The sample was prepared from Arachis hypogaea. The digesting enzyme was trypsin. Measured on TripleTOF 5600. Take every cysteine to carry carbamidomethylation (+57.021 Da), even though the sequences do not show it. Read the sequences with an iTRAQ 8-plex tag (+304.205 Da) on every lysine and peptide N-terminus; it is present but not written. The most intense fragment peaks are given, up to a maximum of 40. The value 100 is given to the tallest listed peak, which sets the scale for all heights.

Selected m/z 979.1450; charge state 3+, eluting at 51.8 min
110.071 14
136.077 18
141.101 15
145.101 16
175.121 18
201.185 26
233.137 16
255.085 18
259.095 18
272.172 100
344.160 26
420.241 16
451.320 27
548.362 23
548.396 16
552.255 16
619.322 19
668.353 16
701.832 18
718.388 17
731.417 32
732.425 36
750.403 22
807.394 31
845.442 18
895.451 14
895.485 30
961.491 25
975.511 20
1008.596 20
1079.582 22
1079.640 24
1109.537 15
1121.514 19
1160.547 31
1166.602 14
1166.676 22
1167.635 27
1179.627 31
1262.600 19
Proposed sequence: ESFPHEELEVTAWTEDGLIMAAR (0.90)
Molecular formula: C123[13C]7H199N32[15N]O42S; Mass error: -8.3 ppm; Share of listed intensity explained: 18%; Bonds covered: 7 of 22; Precursor neutral mass: 2934.413 Da; Residues the ladder does not order: E1-F3, P4-E7, L8-E9, V10-A12, W13-T14, E15-D16, G17-A22
Peaks accounted for: 110.071 [imm H] | 175.121 [y1] | 668.353 [b3] | 701.832 [b9++] | 731.417 [y7] | 975.511 [y9] | 1160.547 [b7] | 1262.600 [y11]